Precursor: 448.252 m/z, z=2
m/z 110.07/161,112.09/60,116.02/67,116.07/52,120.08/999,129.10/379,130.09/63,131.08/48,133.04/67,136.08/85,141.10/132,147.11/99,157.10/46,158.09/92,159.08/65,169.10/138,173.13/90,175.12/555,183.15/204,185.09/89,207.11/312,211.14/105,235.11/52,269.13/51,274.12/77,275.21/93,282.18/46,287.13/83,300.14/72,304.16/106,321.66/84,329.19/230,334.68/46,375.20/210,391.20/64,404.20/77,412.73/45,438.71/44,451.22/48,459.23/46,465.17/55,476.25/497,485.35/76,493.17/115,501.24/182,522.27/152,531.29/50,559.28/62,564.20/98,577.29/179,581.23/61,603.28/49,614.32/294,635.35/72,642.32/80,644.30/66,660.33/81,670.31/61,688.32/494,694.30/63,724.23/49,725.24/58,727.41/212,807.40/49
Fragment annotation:
y1 +R	175.12
y3 +GP	329.19
y5 +GD	501.24
y6 +L	614.32
y7 +L	727.41
y8^2 +P	412.73
b2 +AP	169.10
b3 +L	282.18
y1-17	158.09
a2	141.10
imm R-17	112.09
Peptide call: APLLGDGPR (prob. 0.99)
Theoretical neutral mass: 894.4923 Da
Explained intensity: 23%
Backbone bonds with an ion: 6 of 8
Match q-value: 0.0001
Organism: Mus musculus
Neutral mass: 894.489 Da

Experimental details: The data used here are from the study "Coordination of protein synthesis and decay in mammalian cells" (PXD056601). The sample originates from Mus musculus. The proteins underwent trypsin digestion. Instrument: Orbitrap Exploris 480 (fragmentation by HCD).